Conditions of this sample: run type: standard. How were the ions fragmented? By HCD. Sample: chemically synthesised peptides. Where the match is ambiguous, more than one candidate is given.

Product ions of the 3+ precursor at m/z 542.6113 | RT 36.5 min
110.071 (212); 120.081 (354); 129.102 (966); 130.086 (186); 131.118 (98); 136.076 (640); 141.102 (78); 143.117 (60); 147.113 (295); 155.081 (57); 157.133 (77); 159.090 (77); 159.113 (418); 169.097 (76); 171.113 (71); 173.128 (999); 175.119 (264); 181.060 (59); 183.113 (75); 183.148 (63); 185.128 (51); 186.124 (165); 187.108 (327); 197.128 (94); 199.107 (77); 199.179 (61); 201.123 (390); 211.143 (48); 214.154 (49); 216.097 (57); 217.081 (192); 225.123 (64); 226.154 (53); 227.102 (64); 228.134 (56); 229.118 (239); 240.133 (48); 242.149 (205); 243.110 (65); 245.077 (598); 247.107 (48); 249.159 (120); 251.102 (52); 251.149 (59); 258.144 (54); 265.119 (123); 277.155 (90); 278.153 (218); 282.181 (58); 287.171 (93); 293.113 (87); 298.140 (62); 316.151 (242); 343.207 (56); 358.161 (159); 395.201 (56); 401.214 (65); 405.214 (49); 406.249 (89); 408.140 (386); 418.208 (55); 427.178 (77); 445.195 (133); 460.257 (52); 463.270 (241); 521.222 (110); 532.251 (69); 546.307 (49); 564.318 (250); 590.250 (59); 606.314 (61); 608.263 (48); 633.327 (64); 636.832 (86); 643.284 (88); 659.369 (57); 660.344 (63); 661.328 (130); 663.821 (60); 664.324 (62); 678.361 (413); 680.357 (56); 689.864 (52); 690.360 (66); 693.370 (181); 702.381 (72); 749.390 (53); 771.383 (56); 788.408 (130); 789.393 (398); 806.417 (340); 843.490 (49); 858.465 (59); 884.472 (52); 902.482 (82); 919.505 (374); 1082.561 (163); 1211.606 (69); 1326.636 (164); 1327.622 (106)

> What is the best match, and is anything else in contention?
VSIDEYLQNTGKMK (99%)

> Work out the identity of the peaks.
ion	m/z
y1-H2O	129.102
y1-NH3	130.086
Y immonium	136.076
y1	147.113
a2	159.113
b2-H2O	169.097
b2	187.108
y2	278.153
b3-H2O	282.181
internal TGK	287.171
internal SID-H2O	298.140
internal SID	316.151
internal IDE	358.161
y7-NH3++	395.201
internal NTGK	401.214
internal YLQ	405.214
y3	406.249
internal DEY	408.140
internal SIDE	445.195
y8++	460.257
y4	463.270
internal IDEY	521.222
y5-H2O	546.307
y5	564.318
y10++	606.314
y6-H2O	660.344
y6-NH3	661.328
y11++	663.821
y11++ isotope	664.324
y6	678.361
y7-H2O	788.408
y7-NH3	789.393
y7	806.417
y8-NH3	902.482
y8	919.505
y9	1082.561
y10	1211.606
y11	1326.636

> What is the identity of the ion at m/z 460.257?
m/z 460.257 is due to y8++, that is, the last 8 residues (LQNTGKMK), charge 2+.

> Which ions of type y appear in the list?
y1, y2, y3, y4, y5, y6, y7, y8, y9, y10 and y11.

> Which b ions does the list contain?
b2.

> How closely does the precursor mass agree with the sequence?
The deviation from the calculated m/z of 542.6116 is -0.6 ppm.